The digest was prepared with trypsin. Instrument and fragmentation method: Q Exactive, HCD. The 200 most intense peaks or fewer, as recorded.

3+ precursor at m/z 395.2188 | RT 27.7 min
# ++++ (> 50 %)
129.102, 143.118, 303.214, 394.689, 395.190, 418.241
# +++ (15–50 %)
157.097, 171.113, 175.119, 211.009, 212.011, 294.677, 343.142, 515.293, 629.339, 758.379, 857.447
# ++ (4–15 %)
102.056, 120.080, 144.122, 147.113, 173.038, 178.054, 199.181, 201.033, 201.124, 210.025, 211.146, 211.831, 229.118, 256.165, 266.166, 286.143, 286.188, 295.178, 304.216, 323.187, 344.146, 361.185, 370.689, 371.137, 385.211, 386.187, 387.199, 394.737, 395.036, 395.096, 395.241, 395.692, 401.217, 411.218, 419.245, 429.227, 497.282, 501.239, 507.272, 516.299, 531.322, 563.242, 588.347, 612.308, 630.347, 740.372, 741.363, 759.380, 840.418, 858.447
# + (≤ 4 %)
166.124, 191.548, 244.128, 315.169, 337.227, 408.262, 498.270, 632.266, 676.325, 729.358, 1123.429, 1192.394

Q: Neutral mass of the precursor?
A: From (m/z − 1.00728) × 3 we get 1182.635 Da.

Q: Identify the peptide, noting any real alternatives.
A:
  AVGVVENPDRK (99%)

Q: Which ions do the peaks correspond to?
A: a2 = 143.118 | y2 = 303.214 | y3 = 418.241 | y1-H2O = 129.102 | y4 = 515.293 | y5 = 629.339 | y6 = 758.379 | y7 = 857.447 | int VG = 157.097 | b2 = 171.113 | y9 2+ = 507.272 | int VE = 229.118 | y7 2+ = 429.227 | y2 iso1 = 304.216 | y3 iso1 = 419.245 | y3-NH3 = 401.217 | int VGV = 256.165 | int VE-CO = 201.124 | y6 iso1 = 759.380 | y7 iso1 = 858.447 | y1 = 147.113 | y4-H2O = 497.282 | immonium E = 102.056 | y6-H2O = 740.372 | y5 iso1 = 630.347 | a2 iso1 = 144.122 | y5-NH3 = 612.308 | y2-NH3 = 286.188 | y4 iso1 = 516.299 | y7-NH3 = 840.418 | y6-H2O 2+ = 370.689 | int GVVE = 385.211 | y5 2+ = 315.169 | y4-NH3 = 498.270 | b5-H2O = 408.262

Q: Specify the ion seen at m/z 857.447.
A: The peak at m/z 857.447 is the ion y7, which here means the last 7 residues (VENPDRK), charge 1+.

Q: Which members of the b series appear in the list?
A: b2.

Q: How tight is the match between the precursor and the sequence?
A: Computed m/z 395.2192, giving -0.9 ppm error.